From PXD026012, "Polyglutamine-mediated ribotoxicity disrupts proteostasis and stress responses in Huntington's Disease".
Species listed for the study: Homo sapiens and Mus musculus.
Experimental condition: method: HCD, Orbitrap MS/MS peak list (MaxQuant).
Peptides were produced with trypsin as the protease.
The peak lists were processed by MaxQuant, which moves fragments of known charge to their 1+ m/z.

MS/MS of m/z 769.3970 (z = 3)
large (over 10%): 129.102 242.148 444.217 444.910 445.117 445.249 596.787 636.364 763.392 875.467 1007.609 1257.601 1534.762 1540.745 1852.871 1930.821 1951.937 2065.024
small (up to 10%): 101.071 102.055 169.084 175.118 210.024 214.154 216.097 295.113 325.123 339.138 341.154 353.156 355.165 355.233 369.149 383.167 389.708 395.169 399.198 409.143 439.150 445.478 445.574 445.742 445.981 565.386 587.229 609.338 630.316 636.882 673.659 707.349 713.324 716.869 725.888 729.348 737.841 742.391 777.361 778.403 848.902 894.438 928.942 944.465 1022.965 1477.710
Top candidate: QLIVGVNKM(ox)DSTEPPYSQKR, highly likely
Modified residues: oxidation on M9 | Theoretical neutral mass: 2305.1736 Da | Precursor error: -1.9 ppm | Precursor neutral mass: 2305.169 Da | Residues whose order the peaks leave open: Q1-L2, G5-V6, N7-E13, P15-K19
What each peak is: y7 at 875.467, y17 at 1951.937, y16 at 1852.871, p-H2O+++ at 763.392, y18 at 2065.024, b2 at 242.148, a2 at 214.154, b3 at 355.233, y1 at 175.118, E immonium at 102.055, y6++ at 389.708, a1 at 101.071, y14++ at 848.902, b13-H2O++ at 707.349